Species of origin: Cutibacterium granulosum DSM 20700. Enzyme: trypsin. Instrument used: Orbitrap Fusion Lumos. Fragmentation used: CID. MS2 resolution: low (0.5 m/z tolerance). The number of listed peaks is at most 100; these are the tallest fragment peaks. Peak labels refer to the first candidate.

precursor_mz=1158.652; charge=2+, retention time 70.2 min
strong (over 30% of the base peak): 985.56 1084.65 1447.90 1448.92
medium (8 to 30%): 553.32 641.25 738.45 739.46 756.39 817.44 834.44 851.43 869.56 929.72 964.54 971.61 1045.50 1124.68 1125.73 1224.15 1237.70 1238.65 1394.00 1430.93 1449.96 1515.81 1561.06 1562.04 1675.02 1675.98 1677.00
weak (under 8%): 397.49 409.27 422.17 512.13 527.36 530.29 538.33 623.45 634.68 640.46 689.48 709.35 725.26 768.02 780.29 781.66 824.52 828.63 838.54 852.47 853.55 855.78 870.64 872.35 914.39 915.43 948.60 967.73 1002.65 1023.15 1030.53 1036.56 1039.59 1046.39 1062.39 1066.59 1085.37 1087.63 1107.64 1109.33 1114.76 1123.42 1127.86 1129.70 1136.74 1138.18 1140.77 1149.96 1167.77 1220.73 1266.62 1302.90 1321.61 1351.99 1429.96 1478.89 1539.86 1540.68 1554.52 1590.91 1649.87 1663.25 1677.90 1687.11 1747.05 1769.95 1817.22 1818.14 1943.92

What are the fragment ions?
527.36 y5; 640.46 y6 +L; 838.54 y8 +VV; 1124.68 y11 +SQA; 1237.70 y12 +L; 1447.90 y14 +PL; 1561.06 y15 +I; 1675.02 y16 +N; 1817.22 y18 +AA; 1109.33 y22^2; 756.39 b8; 869.56 b9 +I; 1478.89 b15; 623.45 y6-NH3; 1107.64 y11-NH3; 1220.73 y12-NH3; 1429.96 y14-H2O; 1430.93 y14-NH3; 553.32 b6-H2O; 738.45 b8-H2O; 851.43 b9-H2O; 948.60 b10-H2O; 739.46 y7 or b8-NH3; 870.64 b9 isotope; 1125.73 y11 isotope; 1448.92 y14 isotope; 1562.04 y15 isotope; 1818.14 y18 isotope

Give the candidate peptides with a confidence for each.
VEASLAANIPLLSQAVVLGEGHK
Match probability: 0.99
Close rivals: n/a

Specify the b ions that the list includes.
b8, b9 and b15.

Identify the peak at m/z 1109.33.
The peak at m/z 1109.33 is the ion y22^2, which here means the last 22 residues (EASLAANIPLLSQAVVLGEGHK), charge 2+.

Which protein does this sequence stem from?
AMP-dependent synthetase (L860_02660, A0A9X5LV91), residues 491 to 513; it is shared, with other genes numbering 1.

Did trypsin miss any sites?
Missed cleavages: none.